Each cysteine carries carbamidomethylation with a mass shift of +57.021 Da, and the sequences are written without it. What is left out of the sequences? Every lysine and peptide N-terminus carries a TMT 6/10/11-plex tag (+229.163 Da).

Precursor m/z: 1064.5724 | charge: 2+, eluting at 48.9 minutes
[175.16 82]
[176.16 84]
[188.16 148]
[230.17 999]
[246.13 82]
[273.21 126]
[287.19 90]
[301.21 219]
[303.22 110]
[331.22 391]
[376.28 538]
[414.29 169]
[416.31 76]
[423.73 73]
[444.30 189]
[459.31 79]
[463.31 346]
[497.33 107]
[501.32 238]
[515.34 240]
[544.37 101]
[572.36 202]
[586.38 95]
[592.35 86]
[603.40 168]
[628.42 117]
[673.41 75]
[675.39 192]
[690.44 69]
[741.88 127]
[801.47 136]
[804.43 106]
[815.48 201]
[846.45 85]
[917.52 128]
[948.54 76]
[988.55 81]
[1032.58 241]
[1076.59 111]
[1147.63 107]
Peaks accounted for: 376.28 y1, 463.31 y2, 592.35 y3, 331.22 b1, 444.30 b2, 501.32 b3, 572.36 b4, 673.41 b5, 801.47 b6, 948.54 b7, 1076.59 b8, 1147.63 b9, 675.39 y4-CH4SO, 804.43 y5-CH4SO, 917.52 y6-CH4SO, 988.55 y7-CH4SO, 303.22 a1, 416.31 a2, 544.37 a4, 1032.58 prec-CH4SO^2, 230.17 cleaved tag
Matches:
1. TLGATQFQALEM(+15.99)ESK	very strong, 99%
Mods: oxidation on M12
Mass error: +0.7 ppm
Intensity explained: 66%
Protein: Polyprenal reductase (Srd5a3, Q9WUP4)
Protein positions: 114-128
Residues whose order the peaks leave open: L10-M12

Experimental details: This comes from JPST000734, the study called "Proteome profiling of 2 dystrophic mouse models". The material is from Mus musculus. The sample: strain: C57BL/6 background; material: tibialis anterior muscle; health: mixed: healthy and Duchenne muscular dystrophy models; time: 16 weeks of age; multiplexed genotypes: wild type, mdx, mdx52 (3 mice each); fraction: IEF fraction 59. Peptides were generated by digestion with trypsin. Acquisition: HCD on Q Exactive.